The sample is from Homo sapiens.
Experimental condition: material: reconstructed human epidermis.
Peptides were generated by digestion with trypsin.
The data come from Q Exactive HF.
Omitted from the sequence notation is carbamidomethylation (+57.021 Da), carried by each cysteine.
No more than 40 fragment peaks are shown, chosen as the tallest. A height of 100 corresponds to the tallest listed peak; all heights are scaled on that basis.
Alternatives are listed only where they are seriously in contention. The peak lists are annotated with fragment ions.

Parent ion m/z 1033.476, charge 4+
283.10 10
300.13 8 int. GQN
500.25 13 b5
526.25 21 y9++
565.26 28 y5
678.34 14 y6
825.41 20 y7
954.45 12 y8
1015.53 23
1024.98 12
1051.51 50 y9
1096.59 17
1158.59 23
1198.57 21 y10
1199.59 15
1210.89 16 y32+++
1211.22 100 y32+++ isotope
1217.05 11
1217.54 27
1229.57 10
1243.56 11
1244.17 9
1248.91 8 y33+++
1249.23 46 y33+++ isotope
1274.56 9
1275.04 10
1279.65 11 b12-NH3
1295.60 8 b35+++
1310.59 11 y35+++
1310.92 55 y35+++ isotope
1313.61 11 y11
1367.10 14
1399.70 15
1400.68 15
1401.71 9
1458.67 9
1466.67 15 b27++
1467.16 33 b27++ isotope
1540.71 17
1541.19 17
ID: SLGQNPTEAELRDMMSEIDRDGNGTVDFPEFLGMMAR picked at isotope +1
Match confidence: 30%
Other candidates: SLGQNPTEAELRDMMSEIDRDGN[Deamidated]GTVDFPEFLGMMAR, 10%; anything else, 60%
Measured neutral mass: 4129.875 Da (M+1 peak)